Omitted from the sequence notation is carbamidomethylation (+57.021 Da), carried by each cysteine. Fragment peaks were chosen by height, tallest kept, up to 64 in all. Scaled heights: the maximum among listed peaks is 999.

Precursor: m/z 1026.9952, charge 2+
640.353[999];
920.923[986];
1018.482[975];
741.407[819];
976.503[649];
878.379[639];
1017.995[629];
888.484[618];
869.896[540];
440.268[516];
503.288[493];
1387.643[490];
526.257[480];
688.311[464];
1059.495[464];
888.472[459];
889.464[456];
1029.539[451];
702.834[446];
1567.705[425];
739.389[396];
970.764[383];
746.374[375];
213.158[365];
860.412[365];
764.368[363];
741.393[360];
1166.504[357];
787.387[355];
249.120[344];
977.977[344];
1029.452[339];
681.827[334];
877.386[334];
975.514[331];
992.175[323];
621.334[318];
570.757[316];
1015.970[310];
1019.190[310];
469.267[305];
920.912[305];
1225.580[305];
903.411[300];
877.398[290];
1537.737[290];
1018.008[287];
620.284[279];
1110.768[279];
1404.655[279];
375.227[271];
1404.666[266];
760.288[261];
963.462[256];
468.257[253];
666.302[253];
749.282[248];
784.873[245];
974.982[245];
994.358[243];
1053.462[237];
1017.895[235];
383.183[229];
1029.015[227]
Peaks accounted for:
m/z 640.35: y5+
m/z 1018.48: parent-NH3++
m/z 741.41: y6+
m/z 1018.00: parent-H2O++
m/z 503.29: y4+
m/z 1387.64: y12-NH3+
m/z 888.47: y7+
m/z 702.83: y12++
m/z 1567.71: y13+
m/z 213.16: b2+
m/z 764.37: b6+
m/z 975.51: y8+
m/z 920.91: y15++
m/z 877.40: y14++
m/z 1404.66: y12+
m/z 468.26: b4-H2O+
Suggested sequence: VLSWYDNEASFTHQSIR
Confidence in the match: 99%
Modifications: none
Chemical formula: C92H133N25O29
Explained intensity: 31%
Protein: glyceraldehyde-3-phosphate dehydrogenase (NAD(P)(+)) (phosphorylating) (NEF87_004364, A0ABY6HZS9)
Residues: 311-327
Precursor neutral mass: 2051.976 Da

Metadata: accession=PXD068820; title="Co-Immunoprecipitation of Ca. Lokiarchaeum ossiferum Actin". This sample is of Candidatus Lokiarchaeum ossiferum origin. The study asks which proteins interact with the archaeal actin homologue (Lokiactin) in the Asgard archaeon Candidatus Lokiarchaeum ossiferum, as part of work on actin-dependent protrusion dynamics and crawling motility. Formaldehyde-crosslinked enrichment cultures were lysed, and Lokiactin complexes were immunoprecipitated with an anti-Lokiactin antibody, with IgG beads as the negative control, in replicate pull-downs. Conditions of this sample: material: formaldehyde-crosslinked cell lysate; treatment: IgG beads (control); extract: immunoprecipitation, on-bead digest. enzyme=trypsin. Measurements were performed with timsTOF HT as the instrument.